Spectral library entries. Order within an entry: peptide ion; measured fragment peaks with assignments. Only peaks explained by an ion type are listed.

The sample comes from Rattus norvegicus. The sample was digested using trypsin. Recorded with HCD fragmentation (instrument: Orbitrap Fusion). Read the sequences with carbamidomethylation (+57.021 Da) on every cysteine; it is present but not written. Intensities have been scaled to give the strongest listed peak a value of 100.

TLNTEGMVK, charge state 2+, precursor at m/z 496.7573
187.144 ... 100.00 "a(2)", 778.376 ... 75.93 "y(7)",
215.139 ... 20.52 "b(2)", 664.335 ... 14.21 "y(6)",
761.348 ... 13.56 "y(7)-NH3", 434.242 ... 9.15 "y(4)",
147.113 ... 6.74 "y(1)", 129.102 ... 5.67 "y(1)-H2O",
891.465 ... 4.56 "y(8)", 246.181 ... 4.25 "y(2)",
216.097 ... 3.12 "int NT", 402.162 ... 2.98 "int NTEG",
130.086 ... 2.58 "y(1)-NH3", 437.719 ... 2.50 "y(8)-NH3++",
228.134 ... 2.48 "int LN", 381.181 ... 2.22 "y(7)-NH3++",
200.139 ... 2.06 "int LN-CO", 188.105 ... 1.99 "int NT-CO",
487.755 ... 1.76 "p-H2O++"
Confidence in the match: 0.99

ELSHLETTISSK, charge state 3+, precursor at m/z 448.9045
321.177 ... 100.00 "y(3)", 129.102 ... 66.11 "y(1)-H2O",
434.262 ... 45.24 "y(4)", 691.342 ... 45.12 "b(6)-H2O",
535.309 ... 41.19 "y(5)", 562.300 ... 38.75 "b(5)-H2O",
234.145 ... 36.35 "y(2)", 147.113 ... 35.47 "y(1)",
215.138 ... 27.00 "a(2)", 636.356 ... 21.61 "y(6)",
130.087 ... 17.46 "y(1)-NH3", 110.071 ... 17.08 "imm. H",
878.482 ... 16.33 "y(8)", 338.183 ... 11.96 "int LSH",
792.392 ... 10.52 "b(7)-H2O", 508.270 ... 8.03 "y(9)++"
Confidence in the match: 0.99